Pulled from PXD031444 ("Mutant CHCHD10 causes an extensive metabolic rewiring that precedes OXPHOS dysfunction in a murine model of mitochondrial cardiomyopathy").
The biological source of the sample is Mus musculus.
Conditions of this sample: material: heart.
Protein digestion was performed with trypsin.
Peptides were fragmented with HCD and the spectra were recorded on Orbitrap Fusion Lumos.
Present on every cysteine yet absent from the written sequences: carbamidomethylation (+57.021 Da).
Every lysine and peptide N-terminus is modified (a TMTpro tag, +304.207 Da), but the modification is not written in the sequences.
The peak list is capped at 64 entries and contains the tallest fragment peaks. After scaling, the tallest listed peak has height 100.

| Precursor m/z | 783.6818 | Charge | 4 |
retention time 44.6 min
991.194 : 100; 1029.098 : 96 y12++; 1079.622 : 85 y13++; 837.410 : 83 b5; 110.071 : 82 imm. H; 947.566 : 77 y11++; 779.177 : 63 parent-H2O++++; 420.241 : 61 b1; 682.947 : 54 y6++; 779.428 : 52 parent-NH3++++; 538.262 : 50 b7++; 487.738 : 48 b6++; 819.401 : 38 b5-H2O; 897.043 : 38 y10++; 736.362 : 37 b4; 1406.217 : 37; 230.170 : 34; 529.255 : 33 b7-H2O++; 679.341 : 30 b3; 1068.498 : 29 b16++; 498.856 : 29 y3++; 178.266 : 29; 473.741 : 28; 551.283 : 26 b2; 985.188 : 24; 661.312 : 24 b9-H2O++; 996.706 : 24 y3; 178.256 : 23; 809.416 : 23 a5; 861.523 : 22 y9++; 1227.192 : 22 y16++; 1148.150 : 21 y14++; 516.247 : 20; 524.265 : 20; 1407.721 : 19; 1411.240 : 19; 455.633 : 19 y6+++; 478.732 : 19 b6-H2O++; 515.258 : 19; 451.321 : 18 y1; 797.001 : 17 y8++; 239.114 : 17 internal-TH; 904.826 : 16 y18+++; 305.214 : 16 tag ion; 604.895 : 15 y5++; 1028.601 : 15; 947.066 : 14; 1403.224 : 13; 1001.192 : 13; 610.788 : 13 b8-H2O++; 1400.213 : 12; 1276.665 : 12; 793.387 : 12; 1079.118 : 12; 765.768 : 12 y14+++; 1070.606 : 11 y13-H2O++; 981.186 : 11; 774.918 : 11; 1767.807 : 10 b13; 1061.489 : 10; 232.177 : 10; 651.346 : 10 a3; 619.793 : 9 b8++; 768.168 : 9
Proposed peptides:
#1 DMQGTHTYTAELDRPDIKK	0.99
Modifications: only the fixed ones
Calculated mass: 3130.6903 Da
Mass error: +2.5 ppm
Share of listed intensity explained: 72%
Source protein: Nebulette (Nebl, Q0II04)
Observed mass: 3130.698 Da
Residues whose order the peaks leave open: L12-D13, P15-D16, I17-K18